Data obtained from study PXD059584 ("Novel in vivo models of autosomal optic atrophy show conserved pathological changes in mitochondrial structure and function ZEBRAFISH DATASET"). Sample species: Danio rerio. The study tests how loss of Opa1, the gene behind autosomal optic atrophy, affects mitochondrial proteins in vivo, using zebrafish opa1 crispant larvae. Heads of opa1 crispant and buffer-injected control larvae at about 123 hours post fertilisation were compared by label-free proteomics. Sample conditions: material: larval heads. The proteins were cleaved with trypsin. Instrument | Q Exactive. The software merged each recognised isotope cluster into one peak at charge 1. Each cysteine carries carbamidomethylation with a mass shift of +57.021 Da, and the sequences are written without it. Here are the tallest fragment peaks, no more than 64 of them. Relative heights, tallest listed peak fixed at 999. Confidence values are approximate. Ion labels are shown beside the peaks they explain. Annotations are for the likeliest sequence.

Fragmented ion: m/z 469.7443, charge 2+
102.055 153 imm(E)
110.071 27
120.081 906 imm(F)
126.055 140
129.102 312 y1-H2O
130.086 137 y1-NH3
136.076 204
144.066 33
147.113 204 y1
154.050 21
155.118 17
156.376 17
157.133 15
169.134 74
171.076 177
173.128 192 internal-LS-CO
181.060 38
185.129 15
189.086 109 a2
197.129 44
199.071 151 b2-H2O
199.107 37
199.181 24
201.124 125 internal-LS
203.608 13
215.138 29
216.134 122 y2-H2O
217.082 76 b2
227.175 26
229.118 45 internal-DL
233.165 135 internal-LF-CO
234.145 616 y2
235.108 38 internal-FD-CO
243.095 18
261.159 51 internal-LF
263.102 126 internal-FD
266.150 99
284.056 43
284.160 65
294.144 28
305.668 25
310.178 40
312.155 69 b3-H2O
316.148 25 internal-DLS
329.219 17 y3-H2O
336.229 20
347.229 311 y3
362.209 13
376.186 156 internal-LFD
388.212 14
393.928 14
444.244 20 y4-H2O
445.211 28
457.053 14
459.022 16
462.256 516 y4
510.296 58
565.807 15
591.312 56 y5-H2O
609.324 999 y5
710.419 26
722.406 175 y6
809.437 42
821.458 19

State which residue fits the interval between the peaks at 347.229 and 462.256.
Spacing 115.027 -> aspartate (D), residue mass 115.027.

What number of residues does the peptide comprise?
Its length is 8 residues.

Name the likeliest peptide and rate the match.
SELFDLSK
P(correct): 0.90
Runners-up: ESLFDLSK (confidence 0.05)
The peaks leave doubt about the order of one residue pair.

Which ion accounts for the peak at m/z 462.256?
m/z 462.256 is y4: the last 4 residues (DLSK), charge 1+.

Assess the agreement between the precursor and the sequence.
The m/z calculates to 469.7451, so the error is -1.7 ppm.